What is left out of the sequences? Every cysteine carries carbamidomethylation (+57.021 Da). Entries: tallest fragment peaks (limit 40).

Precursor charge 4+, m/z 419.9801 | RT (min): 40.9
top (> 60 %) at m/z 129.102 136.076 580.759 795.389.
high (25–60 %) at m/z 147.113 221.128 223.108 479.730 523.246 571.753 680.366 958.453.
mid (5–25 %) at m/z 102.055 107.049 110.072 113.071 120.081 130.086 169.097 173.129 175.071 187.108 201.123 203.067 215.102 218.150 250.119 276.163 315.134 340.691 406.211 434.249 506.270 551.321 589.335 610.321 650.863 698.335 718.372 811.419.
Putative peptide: NYVNNKLIENEAKK [high]
Modified residues: none
Formula: C73H121N21O24
Error: +1.2 ppm
Share of listed intensity explained: 30%
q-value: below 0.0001
Order taken from the database: N1-V3, N4-I8, N10-K13
What each peak is:
Imm-E: 102.055
y_1-H2O: 129.102
y_1-NH3: 130.086
Imm-Y: 136.076
y_1: 147.113
a_2: 250.119
y_11³⁺: 434.249
y_5: 589.335
y_11²⁺: 650.863
y_6: 718.372
Probably mixed in: VDSYDEFKEK (3+, m/z 420.53): b_2 215.102, y_4 551.321, y_5 680.366, y_6 795.389, y_7 958.453

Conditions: The protein sample was treated with trypsin for digestion. Instrument and fragmentation method: Orbitrap Exploris 480, HCD.